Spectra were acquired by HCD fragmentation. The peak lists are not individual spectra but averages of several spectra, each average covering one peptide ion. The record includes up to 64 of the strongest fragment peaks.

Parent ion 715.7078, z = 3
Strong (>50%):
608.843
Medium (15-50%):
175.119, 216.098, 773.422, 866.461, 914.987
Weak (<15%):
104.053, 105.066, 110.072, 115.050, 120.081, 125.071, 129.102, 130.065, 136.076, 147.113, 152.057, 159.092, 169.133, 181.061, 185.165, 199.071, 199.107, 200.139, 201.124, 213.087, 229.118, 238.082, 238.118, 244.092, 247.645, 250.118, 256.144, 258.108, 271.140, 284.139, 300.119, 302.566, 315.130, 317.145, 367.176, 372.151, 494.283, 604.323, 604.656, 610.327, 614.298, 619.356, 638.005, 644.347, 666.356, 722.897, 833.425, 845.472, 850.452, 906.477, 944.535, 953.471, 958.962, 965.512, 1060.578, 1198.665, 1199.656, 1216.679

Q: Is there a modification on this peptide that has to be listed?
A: No, there is none to report.

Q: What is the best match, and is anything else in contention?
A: SQTPWTLDPVAVGALDYRR [high, 99%]

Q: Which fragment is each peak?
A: 136.076 (imm. Y), 159.092 (imm. W), 175.119 (y1), 199.071 (b2-NH3), 199.107 (int(TP)), 201.124 (int(LD-CO)), 213.087 (int(DP)), 216.098 (b2), 229.118 (int(LD)), 247.645 (y3++), 256.144 (int(PW-CO)), 284.139 (int(PW)), 300.119 (b3-NH3), 317.145 (b3), 494.283 (y3), 608.843 (y11++), 610.327 (y16+++), 666.356 (y12++), 722.897 (y13++), 773.422 (y14++), 833.425 (y7-NH3), 850.452 (y7), 866.461 (y15++), 906.477 (y16-NH3++), 914.987 (y16++), 965.512 (y17++), 1198.665 (y11-H2O), 1199.656 (y11-NH3), 1216.679 (y11)